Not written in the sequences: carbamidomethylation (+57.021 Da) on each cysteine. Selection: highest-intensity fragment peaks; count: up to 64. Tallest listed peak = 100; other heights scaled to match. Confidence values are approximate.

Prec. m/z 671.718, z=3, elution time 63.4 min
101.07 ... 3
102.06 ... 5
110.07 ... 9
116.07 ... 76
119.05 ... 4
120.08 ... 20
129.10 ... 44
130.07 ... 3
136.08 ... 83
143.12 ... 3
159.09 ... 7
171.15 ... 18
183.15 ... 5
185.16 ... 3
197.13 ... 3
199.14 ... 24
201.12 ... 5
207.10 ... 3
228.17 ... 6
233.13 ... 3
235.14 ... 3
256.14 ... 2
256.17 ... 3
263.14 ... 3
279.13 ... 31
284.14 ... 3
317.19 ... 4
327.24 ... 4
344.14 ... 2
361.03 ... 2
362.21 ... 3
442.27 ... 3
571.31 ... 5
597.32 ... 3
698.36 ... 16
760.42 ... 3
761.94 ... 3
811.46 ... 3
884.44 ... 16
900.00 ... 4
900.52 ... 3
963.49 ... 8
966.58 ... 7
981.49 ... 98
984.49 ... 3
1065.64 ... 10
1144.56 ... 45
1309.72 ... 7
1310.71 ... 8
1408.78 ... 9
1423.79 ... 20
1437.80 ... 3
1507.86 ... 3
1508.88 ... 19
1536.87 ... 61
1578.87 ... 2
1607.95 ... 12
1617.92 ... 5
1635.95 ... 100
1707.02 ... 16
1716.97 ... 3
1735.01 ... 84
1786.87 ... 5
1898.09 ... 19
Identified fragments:
ion	m/z
imm. E	102.06
y1	116.07
imm. Y	136.08
int VV-CO	171.15
int VV	199.14
b2	228.17
int VY-CO	235.14
int VY	263.14
y2	279.13
b3	327.24
int VDE	344.14
int VVY	362.21
b4	442.27
b5	571.31
b15-NH3^2	760.42
b10	984.49
b13	1310.71
b14	1423.79
a15	1508.88
b15	1536.87
a16	1607.95
b16	1635.95
a17	1707.02
b17	1735.01
b18	1898.09
Interpretation: VKVDEVGGEALGRLLVVYP [almost certain, 98%]
Modifications: none
Bond coverage: 11 of 18
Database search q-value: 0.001
Order taken from the database: V1-K2, V6-A10, L11-R13

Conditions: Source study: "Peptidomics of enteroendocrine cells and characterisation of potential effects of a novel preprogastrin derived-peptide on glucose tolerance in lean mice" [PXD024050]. The sample derives from Mus musculus. The peptides were measured without protease digestion. The measurements were made on Q Exactive.